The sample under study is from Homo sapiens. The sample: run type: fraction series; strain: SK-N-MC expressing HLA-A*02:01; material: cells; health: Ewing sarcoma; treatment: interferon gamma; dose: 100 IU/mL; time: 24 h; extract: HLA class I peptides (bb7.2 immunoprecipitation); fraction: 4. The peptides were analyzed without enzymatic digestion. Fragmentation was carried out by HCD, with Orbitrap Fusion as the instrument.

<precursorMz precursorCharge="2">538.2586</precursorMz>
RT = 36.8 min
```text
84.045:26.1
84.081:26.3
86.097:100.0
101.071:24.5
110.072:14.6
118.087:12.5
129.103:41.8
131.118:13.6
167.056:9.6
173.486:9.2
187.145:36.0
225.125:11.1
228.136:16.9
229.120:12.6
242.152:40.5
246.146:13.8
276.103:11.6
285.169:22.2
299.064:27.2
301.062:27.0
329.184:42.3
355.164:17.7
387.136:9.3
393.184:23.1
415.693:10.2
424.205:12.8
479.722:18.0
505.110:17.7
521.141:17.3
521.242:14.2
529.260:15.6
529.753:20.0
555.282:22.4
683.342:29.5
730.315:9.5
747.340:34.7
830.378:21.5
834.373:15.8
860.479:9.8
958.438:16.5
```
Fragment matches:
- 118.09: y1+ +V
- 246.15: y2+ +Q
- 393.18: y3+ +M[+15.9949]
- 521.24: y4+ +Q
- 747.34: y6+ +PE
- 834.37: y7+ +S
- 242.15: b2+ +IQ
- 329.18: b3+ +S
- 555.28: b5+ +PE
- 683.34: b6+ +Q
- 830.38: b7+ +M[+15.9949]
- 958.44: b8+ +Q
- 228.14: y2-H2O+
- 229.12: y2-NH3+
- 730.32: y6-NH3+
- 225.13: b2-NH3+
- 529.26: precursor-H2O++
- 529.75: precursor-NH3++
- 276.10: int(QM[+15.9949])
- 355.16: int(PEQ)
- 84.05: imm(E-H2O)
- 86.10: imm(L/I)
- 101.07: imm(Q)
Leading candidate: IQSPEQM[+15.9949]QV
Match probability: 0.99
Theoretical neutral mass: 1074.5016 Da | Mass error: +1.0 ppm | Backbone bonds with an ion: 6 of 8 | Taxon: Homo sapiens | Order not shown by the fragments: I1-Q2, P4-E5